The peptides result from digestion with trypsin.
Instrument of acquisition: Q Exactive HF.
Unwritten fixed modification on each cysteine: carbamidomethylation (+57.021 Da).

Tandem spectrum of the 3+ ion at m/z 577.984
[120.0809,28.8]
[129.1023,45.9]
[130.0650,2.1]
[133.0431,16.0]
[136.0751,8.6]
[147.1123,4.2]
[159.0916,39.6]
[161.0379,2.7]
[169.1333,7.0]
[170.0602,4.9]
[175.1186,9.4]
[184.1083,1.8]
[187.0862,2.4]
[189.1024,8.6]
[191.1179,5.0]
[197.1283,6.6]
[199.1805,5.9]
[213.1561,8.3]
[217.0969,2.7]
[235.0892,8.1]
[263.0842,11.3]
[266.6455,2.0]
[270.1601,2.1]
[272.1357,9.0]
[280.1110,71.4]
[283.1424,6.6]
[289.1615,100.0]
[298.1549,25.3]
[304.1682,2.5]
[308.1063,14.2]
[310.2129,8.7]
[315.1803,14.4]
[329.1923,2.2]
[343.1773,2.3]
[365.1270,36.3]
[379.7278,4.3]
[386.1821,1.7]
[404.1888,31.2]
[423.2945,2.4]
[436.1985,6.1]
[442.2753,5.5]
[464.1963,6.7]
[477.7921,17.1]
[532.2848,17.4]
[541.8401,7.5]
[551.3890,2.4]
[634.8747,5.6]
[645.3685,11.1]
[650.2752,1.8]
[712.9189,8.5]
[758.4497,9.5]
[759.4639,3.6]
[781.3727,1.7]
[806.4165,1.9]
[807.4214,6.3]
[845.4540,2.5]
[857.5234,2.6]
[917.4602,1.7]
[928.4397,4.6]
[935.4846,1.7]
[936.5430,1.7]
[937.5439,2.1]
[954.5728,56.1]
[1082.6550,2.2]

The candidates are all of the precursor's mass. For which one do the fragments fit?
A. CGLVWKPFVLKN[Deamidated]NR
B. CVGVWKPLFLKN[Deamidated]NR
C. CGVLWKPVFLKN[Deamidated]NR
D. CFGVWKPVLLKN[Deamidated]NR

D
Count the b and y ions that match: 6 for A, 6 for B, 6 for C and 19 for D.

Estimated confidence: confident, 99%
Ion assignments:
y1 175.1186
y2 289.1615
y3 404.1888
y4 532.2848
y4 2+ 266.6455
y5 645.3685
y6 758.4497
y6 2+ 379.7278
y7 857.5234
y8 954.5728
y8 2+ 477.7921
y9 1082.6550
y9 2+ 541.8401
y10 2+ 634.8747
y12 2+ 712.9189
b2 308.1063
b3 365.1270
b4 464.1963
b5 650.2752
y2-NH3 272.1357
y8-NH3 937.5439
a1 133.0431
a2 280.1110
a4 436.1985
internal PV-CO 169.1333
internal PV 197.1283
internal FGV 304.1682
internal PVL 310.2129
internal WK 315.1803
internal GVW 343.1773
internal PVLL 423.2945
internal PVLLK 551.3890
Imm-F 120.0809
Imm-W 159.0916